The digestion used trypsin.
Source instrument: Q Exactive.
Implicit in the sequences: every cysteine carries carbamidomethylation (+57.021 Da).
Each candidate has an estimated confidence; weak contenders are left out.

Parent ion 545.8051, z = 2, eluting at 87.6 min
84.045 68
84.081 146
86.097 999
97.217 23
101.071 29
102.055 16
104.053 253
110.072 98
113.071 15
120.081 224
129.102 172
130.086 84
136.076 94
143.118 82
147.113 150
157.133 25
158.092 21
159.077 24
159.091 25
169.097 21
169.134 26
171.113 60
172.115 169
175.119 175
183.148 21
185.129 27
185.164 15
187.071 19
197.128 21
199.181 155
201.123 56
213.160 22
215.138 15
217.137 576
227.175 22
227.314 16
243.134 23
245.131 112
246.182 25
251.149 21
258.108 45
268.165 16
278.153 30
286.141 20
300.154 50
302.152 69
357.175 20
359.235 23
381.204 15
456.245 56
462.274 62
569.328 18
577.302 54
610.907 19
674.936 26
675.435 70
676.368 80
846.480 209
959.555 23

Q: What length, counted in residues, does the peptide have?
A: Residues: 10.

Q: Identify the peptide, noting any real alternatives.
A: MLGIVDALMK
Confidence: 0.99

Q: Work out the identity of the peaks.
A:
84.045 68 ?
84.081 146 imm(K-NH3)
86.097 999 imm(L/I)
97.217 23 ?
101.071 29 ?
102.055 16 ?
104.053 253 imm(M)
110.072 98 ?
113.071 15 ?
120.081 224 ?
129.102 172 y1-H2O
130.086 84 y1-NH3
136.076 94 ?
143.118 82 int LG-CO
147.113 150 y1
157.133 25 int AL-CO
158.092 21 ?
159.077 24 int DA-CO
159.091 25 ?
169.097 21 ?
169.134 26 ?
171.113 60 int LG
172.115 169 ?
175.119 175 ?
183.148 21 ?
185.129 27 int AL
185.164 15 int IV-CO
187.071 19 int DA
197.128 21 ?
199.181 155 ?
201.123 56 ?
213.160 22 int IV
215.138 15 ?
217.137 576 a2
227.175 22 ?
227.314 16 ?
243.134 23 ?
245.131 112 b2
246.182 25 ?
251.149 21 ?
258.108 45 ?
268.165 16 ?
278.153 30 y2
286.141 20 int VDA
300.154 50 int DAL
302.152 69 b3
357.175 20 ?
359.235 23 ?
381.204 15 ?
456.245 56 ?
462.274 62 y4
569.328 18 ?
577.302 54 y5
610.907 19 ?
674.936 26 ?
675.435 70 ?
676.368 80 y6
846.480 209 y8
959.555 23 y9

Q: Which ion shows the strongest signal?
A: The peak at m/z 86.097 comes from imm(L/I), that is, the immonium ion of leucine or isoleucine.

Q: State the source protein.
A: 3-hydroxyacyl-CoA dehydrogenase (HNV28_22315, A0A7Y4MT02), residues 160 to 169 (shared; other genes: 1).

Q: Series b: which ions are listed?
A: b2 and b3.

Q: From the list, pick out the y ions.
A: y1, y2, y4, y5, y6, y8 and y9.